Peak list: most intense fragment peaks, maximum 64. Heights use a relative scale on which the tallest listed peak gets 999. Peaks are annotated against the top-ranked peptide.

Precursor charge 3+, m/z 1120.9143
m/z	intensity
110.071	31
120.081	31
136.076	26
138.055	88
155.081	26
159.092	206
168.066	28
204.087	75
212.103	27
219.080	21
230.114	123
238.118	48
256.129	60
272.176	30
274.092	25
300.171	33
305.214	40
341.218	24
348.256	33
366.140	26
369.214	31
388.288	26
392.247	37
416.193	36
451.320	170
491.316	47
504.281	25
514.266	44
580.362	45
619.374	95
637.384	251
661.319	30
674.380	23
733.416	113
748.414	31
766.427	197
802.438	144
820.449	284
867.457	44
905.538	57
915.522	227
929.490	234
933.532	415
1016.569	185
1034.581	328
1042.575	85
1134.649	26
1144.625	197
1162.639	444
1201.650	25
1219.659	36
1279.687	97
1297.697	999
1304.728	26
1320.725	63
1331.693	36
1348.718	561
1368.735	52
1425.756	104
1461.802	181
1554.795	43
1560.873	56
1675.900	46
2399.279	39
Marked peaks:
mz,ion
451.32,y1+
580.36,y2+
637.38,y3+
766.43,y4+
929.49,y5+
1042.58,y6+
1297.70,y9+
1368.74,y10+
1425.76,y11+
1554.80,y12+
392.25,b1+
491.32,b2+
619.37,b3+
733.42,b4+
820.45,b5+
933.53,b6+
1034.58,b7+
1162.64,b8+
1348.72,b9+
1461.80,b10+
1560.87,b11+
1675.90,b12+
748.41,y4-H2O+
1279.69,y9-H2O+
802.44,b5-H2O+
915.52,b6-H2O+
1016.57,b7-H2O+
1144.63,b8-H2O+
1331.69,b9-NH3+
905.54,a6+
1134.65,a8+
1320.73,a9+
155.08,internal PG
212.10,internal TQ-H2O
230.11,internal TQ
238.12,internal PGT-H2O
256.13,internal PGT
272.18,internal WI-CO
300.17,internal WI
369.21,internal PGTL
416.19,internal TQW
514.27,internal WIVD
661.32,internal PGTLYE
136.08,imm Y
159.09,imm W
305.21,whole tag
Peptide call: (+304.21)-SVQNSITQWIVDMEGAPGTLYEGEK(+304.21) (prob. 99%)
Modified residues: a TMTpro tag on the N-terminus and a TMTpro tag on K25 | Chemical formula: C136[13C]14H236N32[15N]4O48S | Monoisotopic mass: 3359.7205 Da | Error: +0.2 ppm | Intensity explained: 91% | Backbone bonds with an ion: 22 of 24 | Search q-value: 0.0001 | Neutral mass: 3359.721 Da

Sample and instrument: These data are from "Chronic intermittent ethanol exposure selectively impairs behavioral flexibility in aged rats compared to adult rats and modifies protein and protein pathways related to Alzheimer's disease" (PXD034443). The analysed material came from Rattus norvegicus. Recorded for this sample: material: hippocampus; time: aged (70 weeks old at start); tmt mix: ethanol gavage and water gavage rats; fraction: 3. Enzyme: trypsin. Spectra from Q Exactive HF.